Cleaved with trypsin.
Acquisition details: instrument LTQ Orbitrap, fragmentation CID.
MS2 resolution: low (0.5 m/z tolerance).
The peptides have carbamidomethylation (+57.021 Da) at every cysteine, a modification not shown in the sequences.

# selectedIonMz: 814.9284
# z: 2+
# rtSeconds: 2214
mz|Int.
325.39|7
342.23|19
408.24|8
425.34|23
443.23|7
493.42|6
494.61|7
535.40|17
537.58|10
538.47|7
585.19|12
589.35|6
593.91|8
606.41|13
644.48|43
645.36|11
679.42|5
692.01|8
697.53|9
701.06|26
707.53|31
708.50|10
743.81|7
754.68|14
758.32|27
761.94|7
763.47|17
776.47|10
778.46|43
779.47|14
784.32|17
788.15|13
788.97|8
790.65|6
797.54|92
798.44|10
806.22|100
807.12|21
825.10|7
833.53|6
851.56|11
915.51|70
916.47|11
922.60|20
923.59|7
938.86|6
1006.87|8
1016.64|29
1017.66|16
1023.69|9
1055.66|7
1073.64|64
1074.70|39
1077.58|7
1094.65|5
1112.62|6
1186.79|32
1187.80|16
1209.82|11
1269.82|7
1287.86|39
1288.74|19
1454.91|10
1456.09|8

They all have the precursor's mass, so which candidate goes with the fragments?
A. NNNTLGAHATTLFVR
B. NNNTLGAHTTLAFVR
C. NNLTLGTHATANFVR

C, i.e. NNLTLGTHATANFVR. b and y ions matched to peaks: 4 for A, 5 for B and 21 for C.

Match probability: 99%
Fragment annotation: 806.22 [precursor-H2O^2], 915.51 [y8], 1073.64 [y10], 644.48 [y12^2], 778.46 [y7], 1287.86 [y12], 1074.70 [y10+i], 1186.79 [y11], 707.53 [y6], 1016.64 [y9], 758.32 [y14^2], 701.06 [y13^2], 425.34 [b4-H2O], 922.60 [b9], 342.23 [b3], 1288.74 [y12+i], 535.40 [y4], 1017.66 [y9+i], 1187.80 [y11+i], 779.47 [y7+i], 606.41 [y5], 851.56 [b8], 916.47 [y8+i], 537.58 [y10^2], 708.50 [y6+i], 1454.91 [b14], 697.53 [b7-NH3], 1023.69 [b10], 692.01 [y13-H2O^2], 1456.09 [b14+i], 593.91 [y11^2], 443.23 [b4], 1055.66 [y10-H2O], 1269.82 [y12-H2O], 325.39 [b3-NH3], 1077.58 [b11-NH3], 923.59 [b9+i], 833.53 [b8-H2O], 589.35 [y5-NH3], 1094.65 [b11]